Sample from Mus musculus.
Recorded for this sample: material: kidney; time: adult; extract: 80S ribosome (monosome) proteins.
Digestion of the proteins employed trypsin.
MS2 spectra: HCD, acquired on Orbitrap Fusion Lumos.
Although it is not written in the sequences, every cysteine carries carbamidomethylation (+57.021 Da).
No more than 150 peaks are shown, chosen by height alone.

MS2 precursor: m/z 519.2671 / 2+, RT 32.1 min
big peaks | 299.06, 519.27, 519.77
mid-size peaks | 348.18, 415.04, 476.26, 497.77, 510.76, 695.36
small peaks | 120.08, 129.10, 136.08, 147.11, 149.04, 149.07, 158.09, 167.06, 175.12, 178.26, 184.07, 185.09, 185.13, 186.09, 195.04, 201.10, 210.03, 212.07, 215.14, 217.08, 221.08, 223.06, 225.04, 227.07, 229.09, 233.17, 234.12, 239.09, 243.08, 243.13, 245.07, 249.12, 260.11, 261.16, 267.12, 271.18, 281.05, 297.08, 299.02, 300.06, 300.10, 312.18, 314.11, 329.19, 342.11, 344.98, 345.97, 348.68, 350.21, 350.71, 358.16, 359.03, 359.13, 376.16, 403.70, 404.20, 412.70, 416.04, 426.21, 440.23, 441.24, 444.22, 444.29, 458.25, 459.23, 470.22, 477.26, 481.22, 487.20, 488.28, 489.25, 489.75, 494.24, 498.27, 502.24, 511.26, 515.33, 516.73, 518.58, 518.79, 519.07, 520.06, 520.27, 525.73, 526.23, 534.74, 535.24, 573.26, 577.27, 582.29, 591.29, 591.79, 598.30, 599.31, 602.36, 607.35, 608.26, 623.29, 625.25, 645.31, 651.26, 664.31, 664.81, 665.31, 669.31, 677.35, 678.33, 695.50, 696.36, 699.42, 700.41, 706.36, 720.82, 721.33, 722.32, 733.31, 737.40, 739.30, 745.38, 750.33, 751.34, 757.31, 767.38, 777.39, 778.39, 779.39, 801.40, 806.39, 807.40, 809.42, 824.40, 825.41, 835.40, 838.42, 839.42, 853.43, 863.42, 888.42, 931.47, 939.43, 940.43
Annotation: imm. Y (136.08), y1-NH3 (158.09), y1 (175.12), y2-NH3 (271.18), y4 (444.29), p-NH3^2 (510.76), p-NH3^2 M+1 (511.26), p^2 (519.27), p^2 M+1 (519.77), p^2 M+2 (520.27), y5 (607.35), b5 (651.26), b6-NH3 (733.31), b6 (750.33), b6 M+1 (751.34), y6 (767.38), y7 (838.42), y7 M+1 (839.42), b7 (863.42)
Possible identities:
1) (carb)-RACYGVLR, probability 0.30